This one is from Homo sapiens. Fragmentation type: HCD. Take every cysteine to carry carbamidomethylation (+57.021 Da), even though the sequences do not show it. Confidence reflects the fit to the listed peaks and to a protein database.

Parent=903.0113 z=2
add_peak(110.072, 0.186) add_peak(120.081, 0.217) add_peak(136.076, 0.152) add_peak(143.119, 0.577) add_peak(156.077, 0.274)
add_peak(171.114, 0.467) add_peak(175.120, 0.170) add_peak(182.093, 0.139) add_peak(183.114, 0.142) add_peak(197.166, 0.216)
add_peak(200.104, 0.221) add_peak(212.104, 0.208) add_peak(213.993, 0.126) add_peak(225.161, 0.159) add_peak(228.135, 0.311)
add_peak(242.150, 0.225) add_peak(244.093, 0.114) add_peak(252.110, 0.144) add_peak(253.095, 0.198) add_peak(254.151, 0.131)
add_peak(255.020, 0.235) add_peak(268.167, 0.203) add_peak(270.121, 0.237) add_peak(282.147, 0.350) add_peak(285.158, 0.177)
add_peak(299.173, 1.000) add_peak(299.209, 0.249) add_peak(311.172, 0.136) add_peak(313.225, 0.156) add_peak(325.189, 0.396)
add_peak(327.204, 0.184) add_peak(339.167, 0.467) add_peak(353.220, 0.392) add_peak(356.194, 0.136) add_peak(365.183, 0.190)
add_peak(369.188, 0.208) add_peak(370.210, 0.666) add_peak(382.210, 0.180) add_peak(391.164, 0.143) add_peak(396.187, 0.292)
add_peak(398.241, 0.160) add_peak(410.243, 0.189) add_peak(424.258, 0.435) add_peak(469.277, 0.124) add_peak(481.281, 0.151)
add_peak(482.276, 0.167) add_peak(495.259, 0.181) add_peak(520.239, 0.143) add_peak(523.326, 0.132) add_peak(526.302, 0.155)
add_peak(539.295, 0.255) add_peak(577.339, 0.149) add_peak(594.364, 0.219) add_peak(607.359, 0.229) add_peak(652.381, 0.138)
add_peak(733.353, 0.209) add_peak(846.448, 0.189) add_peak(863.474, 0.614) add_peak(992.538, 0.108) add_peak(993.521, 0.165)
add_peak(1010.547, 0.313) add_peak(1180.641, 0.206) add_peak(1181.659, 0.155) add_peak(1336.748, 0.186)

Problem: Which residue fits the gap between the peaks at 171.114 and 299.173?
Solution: The spacing comes out at 128.059. That corresponds to glutamine (Q), residue mass 128.059.

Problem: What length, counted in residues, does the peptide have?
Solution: 18 residues.

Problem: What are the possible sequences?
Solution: GLQAVGVGIFPNLGLVNH [99%]

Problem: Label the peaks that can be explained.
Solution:
  110.072 imm H
  120.081 imm F
  143.119 a2
  156.077 y1
  171.114 b2
  200.104 QA internal
  212.104 PN internal
  228.135 NL internal
  242.150 LQ internal
  252.110 y2-H2O
  253.095 y2-NH3
  270.121 y2
  282.147 b3-NH3
  285.158 NLG internal
  299.173 b3
  325.189 PNL internal
  327.204 LVN internal
  356.194 QAVG internal
  369.188 y3
  370.210 b4
  382.210 PNLG internal
  398.241 NLGL internal
  469.277 b5
  482.276 y4
  526.302 b6
  539.295 y5
  594.364 PNLGLV internal
  607.359 b7-H2O
  652.381 y6
  846.448 y8-NH3
  863.474 y8
  993.521 y9-NH3
  1010.547 y9
  1336.748 y13

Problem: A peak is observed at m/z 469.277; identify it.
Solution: Peak at m/z 469.277, assigned b5: the first 5 residues (GLQAV), charge 1+.

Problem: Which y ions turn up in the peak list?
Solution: y1, y2, y3, y4, y5, y6, y8, y9 and y13.

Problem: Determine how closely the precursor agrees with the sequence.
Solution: m/z (calc) = 903.0071; error = +4.7 ppm.

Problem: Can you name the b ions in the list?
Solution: b2, b3, b4, b5 and b6.